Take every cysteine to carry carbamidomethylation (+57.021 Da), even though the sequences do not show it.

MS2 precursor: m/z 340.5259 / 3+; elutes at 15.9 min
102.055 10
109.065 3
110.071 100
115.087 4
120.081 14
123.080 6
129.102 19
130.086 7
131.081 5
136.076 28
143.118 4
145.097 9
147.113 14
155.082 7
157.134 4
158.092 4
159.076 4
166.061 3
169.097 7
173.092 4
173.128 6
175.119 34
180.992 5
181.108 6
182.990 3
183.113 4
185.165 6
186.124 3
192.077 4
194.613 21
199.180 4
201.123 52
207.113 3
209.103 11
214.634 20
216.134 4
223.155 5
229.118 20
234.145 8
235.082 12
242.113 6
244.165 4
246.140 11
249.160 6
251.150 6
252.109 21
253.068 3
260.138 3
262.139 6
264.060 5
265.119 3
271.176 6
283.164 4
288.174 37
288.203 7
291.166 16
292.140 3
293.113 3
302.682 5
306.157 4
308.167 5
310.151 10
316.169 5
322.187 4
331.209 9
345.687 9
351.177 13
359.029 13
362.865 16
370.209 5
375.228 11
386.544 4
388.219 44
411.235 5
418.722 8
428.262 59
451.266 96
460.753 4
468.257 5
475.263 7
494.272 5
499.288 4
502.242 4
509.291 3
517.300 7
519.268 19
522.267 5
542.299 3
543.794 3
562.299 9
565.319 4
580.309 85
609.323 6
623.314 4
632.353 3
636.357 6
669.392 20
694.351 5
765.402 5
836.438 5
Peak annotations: 147.11 [y1+] | 234.15 [y2+] | 291.17 [y3+] | 388.22 [y4+] | 194.61 [y4++] | 669.39 [y7+] | 460.75 [y9++] | 351.18 [b3+] | 519.27 [b5+] | 260.14 [b5++] | 632.35 [b6+] | 129.10 [y1-H2O+] | 130.09 [y1-NH3+] | 216.13 [y2-H2O+] | 109.07 [y2-NH3++] | 370.21 [y4-H2O+] | 502.24 [b5-NH3+] | 308.17 [b6-NH3++] | 186.12 [a2+] | 242.11 [internal-PGS] | 306.16 [internal-HPA] | 110.07 [immonium H]
Top candidate: VNHPALPGSK (prob. 0.99)
Modified residues: none
Molecular formula: C45H74N14O13
Monoisotopic mass: 1018.5560 Da
Intensity explained: 27%
Bond coverage: 7 of 9
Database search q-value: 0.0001

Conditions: Protease: trypsin. Instrument: Orbitrap Exploris 480 (fragmentation by HCD).